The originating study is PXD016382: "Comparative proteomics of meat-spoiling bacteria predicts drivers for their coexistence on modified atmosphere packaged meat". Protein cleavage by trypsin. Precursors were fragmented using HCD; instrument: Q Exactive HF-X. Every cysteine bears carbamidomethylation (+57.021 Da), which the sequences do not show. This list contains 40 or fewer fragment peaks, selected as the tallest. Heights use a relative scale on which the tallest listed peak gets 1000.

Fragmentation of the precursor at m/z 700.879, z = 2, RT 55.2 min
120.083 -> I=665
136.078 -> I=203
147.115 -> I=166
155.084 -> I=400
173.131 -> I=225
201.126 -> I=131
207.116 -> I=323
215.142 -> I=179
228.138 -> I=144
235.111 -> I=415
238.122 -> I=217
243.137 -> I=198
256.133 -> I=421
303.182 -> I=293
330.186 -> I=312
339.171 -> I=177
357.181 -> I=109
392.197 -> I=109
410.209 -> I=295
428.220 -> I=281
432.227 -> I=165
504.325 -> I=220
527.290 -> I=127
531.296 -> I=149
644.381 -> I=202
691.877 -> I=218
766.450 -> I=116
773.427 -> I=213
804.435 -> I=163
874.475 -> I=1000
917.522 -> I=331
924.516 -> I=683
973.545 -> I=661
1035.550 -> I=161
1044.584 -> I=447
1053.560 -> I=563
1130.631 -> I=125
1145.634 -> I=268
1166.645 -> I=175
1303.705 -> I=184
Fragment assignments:
147.115,y1+
766.450,y6+
924.516,y8+
1053.560,y9+
1166.645,y10+
235.111,b2+
1035.550,y9-H2O+
330.186,b3-H2O+
207.116,a2+
691.877,precursor-H2O++
120.083,Imm-F
136.078,Imm-Y
Ranking:
- FSIEGTTYELIK (confidence 0.90)
Mods: none; Theoretical neutral mass: 1399.7235 Da; Explained intensity: 35%; Bonds covered: 5 of 11; Neutral mass: 1399.743 Da; Order not shown by the fragments: F1-S2, G5-T6, T7-I11
Looks chimeric with: ASINVIDNAPLFK, charge 2, m/z 701.40; its peaks: y4+ 504.325, y7+ 804.435, y8+ 917.522, y10+ 1130.631